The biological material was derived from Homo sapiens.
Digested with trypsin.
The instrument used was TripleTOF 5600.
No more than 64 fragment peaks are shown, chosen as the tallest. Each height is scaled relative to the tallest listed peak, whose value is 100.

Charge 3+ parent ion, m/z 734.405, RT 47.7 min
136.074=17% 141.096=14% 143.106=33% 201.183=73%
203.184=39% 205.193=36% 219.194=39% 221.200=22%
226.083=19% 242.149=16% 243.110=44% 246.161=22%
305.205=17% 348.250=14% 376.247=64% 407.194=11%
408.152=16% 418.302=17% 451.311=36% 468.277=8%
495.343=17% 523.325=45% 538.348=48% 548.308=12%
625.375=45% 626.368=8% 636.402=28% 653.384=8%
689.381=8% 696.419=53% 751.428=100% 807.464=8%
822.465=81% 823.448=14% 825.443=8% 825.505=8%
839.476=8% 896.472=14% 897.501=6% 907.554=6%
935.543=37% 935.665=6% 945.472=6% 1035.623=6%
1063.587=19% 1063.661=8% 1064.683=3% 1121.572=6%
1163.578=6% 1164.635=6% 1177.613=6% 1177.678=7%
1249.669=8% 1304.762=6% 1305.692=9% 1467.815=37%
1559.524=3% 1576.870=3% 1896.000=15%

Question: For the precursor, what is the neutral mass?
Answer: 2200.193 Da, where the mass equals 3 times (m/z − 1.00728).

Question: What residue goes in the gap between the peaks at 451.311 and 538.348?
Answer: Spacing 87.037 -> serine (S), residue mass 87.032.

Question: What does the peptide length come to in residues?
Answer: The peptide is 15 residues long.

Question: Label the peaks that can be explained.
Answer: 451.311 [y1], 538.348 [y2], 625.375 [y3], 696.419 [y4], 376.247 [b1], 523.325 [b2], 636.402 [b3], 751.428 [b4], 822.465 [b5], 935.543 [b6], 1305.692 [b9], 807.464 [y5-H2O], 1121.572 [y8-NH3], 348.250 [a1], 907.554 [a6], 242.149 [int. LQ], 243.110 [int. QN]

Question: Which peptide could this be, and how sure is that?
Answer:
#1 [iTRAQ8plex]-AFLDALQNQAEASSK[iTRAQ8plex] [secure]

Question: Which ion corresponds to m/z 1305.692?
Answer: At m/z 1305.692 the ion is b9, which denotes the first 9 residues (AFLDALQNQ), charge 1+.

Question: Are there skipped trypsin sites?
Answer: No.